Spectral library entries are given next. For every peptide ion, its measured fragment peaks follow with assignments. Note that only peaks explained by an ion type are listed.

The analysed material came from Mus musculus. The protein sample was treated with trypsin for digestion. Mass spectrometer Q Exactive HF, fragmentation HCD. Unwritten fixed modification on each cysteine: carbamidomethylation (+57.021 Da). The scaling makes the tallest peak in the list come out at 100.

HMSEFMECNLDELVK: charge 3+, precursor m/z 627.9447
120.081 (73) "Imm-F"
129.102 (27) "y1-18"
130.086 (42) "y1-17"
133.043 (38) "Imm-C(cam)"
147.112 (64) "y1"
246.181 (30) "y2"
269.105 (48) "b2"
358.159 (25) "int. LDE"
359.265 (15) "y3"
467.171 (14) "b4-18"
485.180 (45) "b4"
488.308 (18) "y4"
603.334 (39) "y5"
614.231 (16) "b5-18"
632.247 (100) "b5"
716.415 (18) "y6"
763.287 (44) "b6"
830.463 (26) "y7"
892.337 (18) "b7"
990.491 (22) "y8"
Reliability: firm, 99%

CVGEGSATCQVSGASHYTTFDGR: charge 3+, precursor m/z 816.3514
133.043 (11) "a1"
136.076 (1) "Imm-Y"
175.119 (2) "y1"
187.071 (4) "int. GE"
232.111 (100) "a2"
232.140 (30) "y2"
244.092 (2) "int. GEG"
260.105 (25) "b2"
289.096 (3) "int. CQ"
317.126 (11) "b3"
347.167 (4) "y3"
388.166 (2) "int. CQV"
390.142 (8) "int. TCQ"
418.175 (2) "a4"
446.170 (4) "b4"
489.215 (1) "int. TCQV"
494.237 (4) "y4"
498.731 (1) "y8(2+)"
542.247 (2) "y9(2+)"
595.280 (5) "y5"
649.789 (6) "y12(2+)"
696.330 (8) "y6"
699.323 (3) "y13(2+)"
754.843 (2) "y14-17(2+)"
763.355 (2) "y14(2+)"
810.351 (1) "prec-18(3+)"
843.369 (6) "y15(2+)"
859.392 (8) "y7"
893.890 (5) "y16(2+)"
894.391 (6) "y16(2+) iso1"
929.407 (3) "y17(2+)"
972.926 (3) "y18(2+)"
992.426 (2) "y19-18(2+)"
992.931 (3) "y19-17(2+)"
996.458 (5) "y8"
1001.438 (7) "y19(2+)"
1066.461 (2) "y9-17"
1083.484 (7) "y9"
1085.968 (3) "y21-17(2+)"
1094.470 (12) "y21(2+)"
1154.526 (2) "y10"
1211.543 (6) "y11"
1298.570 (16) "y12"
1397.643 (5) "y13"
1525.701 (2) "y14"
1685.720 (2) "y15"
Reliability: firm, 99%